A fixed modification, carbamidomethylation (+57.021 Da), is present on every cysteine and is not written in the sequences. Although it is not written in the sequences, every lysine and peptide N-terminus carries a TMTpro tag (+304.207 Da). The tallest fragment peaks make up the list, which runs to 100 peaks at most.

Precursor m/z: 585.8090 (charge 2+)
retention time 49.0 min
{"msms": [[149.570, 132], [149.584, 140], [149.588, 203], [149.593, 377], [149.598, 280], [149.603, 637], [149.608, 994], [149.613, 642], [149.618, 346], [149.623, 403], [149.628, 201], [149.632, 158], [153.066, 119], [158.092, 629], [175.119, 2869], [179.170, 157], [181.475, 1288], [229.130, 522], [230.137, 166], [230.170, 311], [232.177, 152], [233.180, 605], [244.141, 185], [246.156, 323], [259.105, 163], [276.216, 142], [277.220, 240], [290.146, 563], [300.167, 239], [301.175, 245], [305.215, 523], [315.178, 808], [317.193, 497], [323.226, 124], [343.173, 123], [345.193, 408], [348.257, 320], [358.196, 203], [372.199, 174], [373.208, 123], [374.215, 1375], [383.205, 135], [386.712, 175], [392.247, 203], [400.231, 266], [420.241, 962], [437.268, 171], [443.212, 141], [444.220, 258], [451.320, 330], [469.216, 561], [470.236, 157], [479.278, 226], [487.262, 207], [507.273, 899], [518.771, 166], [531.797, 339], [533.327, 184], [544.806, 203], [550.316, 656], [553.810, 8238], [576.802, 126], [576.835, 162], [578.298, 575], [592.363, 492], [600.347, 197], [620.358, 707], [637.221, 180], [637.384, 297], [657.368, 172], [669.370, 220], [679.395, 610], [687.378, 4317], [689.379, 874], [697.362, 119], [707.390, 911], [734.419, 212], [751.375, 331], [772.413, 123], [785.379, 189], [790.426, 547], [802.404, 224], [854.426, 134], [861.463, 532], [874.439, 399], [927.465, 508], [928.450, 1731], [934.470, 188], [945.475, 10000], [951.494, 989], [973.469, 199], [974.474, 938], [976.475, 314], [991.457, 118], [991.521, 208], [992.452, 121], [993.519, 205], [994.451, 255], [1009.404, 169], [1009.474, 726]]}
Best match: DSLSM[Oxidation]AAR [0.99]
Formula: C41[13C]7H84N12[15N]2O17S; Explained intensity: 43%; Bond coverage: 7 of 7; Neutral mass: 1169.603 Da
Peak labels: 175.119 y1, 246.156 y2, 317.193 y3, 751.375 y7, 420.241 b1, 507.273 b2, 620.358 b3, 707.390 b4, 854.426 b5, 158.092 y1-NH3, 229.130 y2-NH3, 300.167 y3-NH3, 400.231 y4-CH4SO, 487.262 y5-CH4SO, 600.347 y6-CH4SO, 687.378 y7-CH4SO, 689.379 b4-H2O, 790.426 b5-CH4SO, 861.463 b6-CH4SO, 392.247 a1, 479.278 a2, 592.363 a3, 679.395 a4, 553.810 parent-CH4SO 2+, 576.802 parent-H2O 2+, 305.215 cleaved tag

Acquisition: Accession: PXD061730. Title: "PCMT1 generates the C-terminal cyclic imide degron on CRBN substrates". Species listed for the study: Homo sapiens and Mus musculus. The sample: run type: fraction series; material: hippocampus; tmt channels: wild type and Crbn knockout mice (4 each); fraction: 14. Digested with trypsin. Which instrument and fragmentation? Orbitrap Eclipse and HCD.